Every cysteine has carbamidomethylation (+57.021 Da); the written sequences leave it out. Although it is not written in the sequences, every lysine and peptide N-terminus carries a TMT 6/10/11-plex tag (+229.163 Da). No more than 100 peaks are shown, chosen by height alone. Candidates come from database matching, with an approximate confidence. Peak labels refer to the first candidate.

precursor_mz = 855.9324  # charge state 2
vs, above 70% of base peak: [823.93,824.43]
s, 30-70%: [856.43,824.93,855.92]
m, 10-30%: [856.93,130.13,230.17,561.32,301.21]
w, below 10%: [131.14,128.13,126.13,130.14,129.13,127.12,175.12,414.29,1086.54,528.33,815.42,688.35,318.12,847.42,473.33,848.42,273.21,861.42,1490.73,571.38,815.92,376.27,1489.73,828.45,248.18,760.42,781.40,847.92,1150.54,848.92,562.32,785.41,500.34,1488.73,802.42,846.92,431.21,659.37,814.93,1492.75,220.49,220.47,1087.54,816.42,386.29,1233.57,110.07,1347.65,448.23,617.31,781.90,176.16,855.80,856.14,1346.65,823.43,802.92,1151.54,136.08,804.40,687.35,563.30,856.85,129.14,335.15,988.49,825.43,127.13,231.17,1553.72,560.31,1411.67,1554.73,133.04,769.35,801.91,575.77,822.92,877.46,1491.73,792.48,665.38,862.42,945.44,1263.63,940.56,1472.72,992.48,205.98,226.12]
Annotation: 126.13 reporter ion | 127.12 reporter ion | 127.13 reporter ion | 128.13 reporter ion | 129.13 reporter ion | 129.14 reporter ion | 130.13 reporter ion | 130.14 reporter ion | 131.14 reporter ion | 133.04 immonium C(cam) | 175.12 y(1) | 230.17 whole tag | 231.17 whole tag+i | 273.21 a(1) | 301.21 b(1) | 318.12 y(2)-NH3 | 335.15 y(2) | 386.29 a(2) | 414.29 b(2) | 431.21 y(3)-NH3 | 448.23 y(3) | 500.34 a(3) | 528.33 b(3) | 561.32 y(4) | 562.32 y(4)+i | 659.37 b(4) | 760.42 b(5) | 804.40 y(6) | 823.93 precursor-CH4SO²⁺ | 824.43 precursor-CH4SO²⁺+i | 824.93 precursor-CH4SO²⁺+2i | 825.43 precursor-CH4SO²⁺+3i | 846.92 precursor-H2O²⁺ | 847.42 precursor-NH3²⁺ | 847.92 precursor-NH3²⁺+i | 848.42 precursor-NH3²⁺+2i | 848.92 precursor-NH3²⁺+3i | 855.92 precursor²⁺ | 856.43 precursor²⁺+i | 856.93 precursor²⁺+2i | 988.49 y(8)-CH4SO | 1086.54 b(8)-CH4SO | 1087.54 b(8)-CH4SO+i | 1150.54 b(8) | 1151.54 b(8)+i | 1233.57 y(10)-CH4SO | 1263.63 b(9) | 1346.65 y(11)-CH4SO | 1347.65 y(11)-CH4SO+i
Interpretation: ALNMTM(+15.99)QDILCR
ID confidence: high
Other candidates: none
Formula: C67[13C]4H124N19[15N]O22S3
Monoisotopic mass: 1709.8466 Da
Intensity explained: 85%
Bond coverage: 10 of 11
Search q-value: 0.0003
Taxon: Oceanidesulfovibrio marinus
Precursor neutral mass: 1709.850 Da
Order taken from the database: Q7-D8

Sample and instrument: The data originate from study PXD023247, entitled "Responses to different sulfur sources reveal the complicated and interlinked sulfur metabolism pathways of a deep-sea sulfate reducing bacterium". Species of origin: Oceanidesulfovibrio marinus. Sample details: run type: fraction series; strain: CS1; material: cells. enzyme=trypsin. Acquisition: HCD on Q Exactive Plus.